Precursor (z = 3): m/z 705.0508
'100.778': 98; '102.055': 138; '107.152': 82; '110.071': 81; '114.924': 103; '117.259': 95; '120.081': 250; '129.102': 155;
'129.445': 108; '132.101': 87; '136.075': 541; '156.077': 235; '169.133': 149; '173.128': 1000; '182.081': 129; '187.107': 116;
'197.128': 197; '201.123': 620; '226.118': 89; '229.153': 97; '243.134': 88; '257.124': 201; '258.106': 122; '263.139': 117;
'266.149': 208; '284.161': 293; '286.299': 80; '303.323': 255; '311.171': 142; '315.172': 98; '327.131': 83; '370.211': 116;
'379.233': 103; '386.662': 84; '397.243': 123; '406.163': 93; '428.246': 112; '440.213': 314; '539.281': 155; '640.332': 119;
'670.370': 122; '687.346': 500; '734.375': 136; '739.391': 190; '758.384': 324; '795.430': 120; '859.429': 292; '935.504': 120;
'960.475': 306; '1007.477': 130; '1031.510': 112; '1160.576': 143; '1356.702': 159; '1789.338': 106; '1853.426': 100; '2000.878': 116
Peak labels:
ion	m/z
y1	156.077
y2	257.124
y3	370.211
y6	687.346
y7	758.384
y8	859.429
y9	960.475
y11	1160.576
y13	1356.702
b2	201.123
y8-CH4SO	795.430
b5-H2O	440.213
b6-H2O	539.281
b8-H2O	739.391
b10-H2O	935.504
a2	173.128
PV-CO internal	169.133
VS internal	187.107
PV internal	197.128
LE internal	243.134
EGA internal	258.106
PVS-H2O internal	266.149
PVS internal	284.161
VSLP internal	397.243
E immonium	102.055
H immonium	110.071
Sequence: SLEGAVSLPVSLTTAGM[Oxidation]ILTH [90%]
Share of listed intensity explained: 62% | Order taken from the database: S1-L2, E3-L8, P9-V10, S11-L12, G16-I18

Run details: Peptides were produced with trypsin as the protease. Fragmentation = HCD.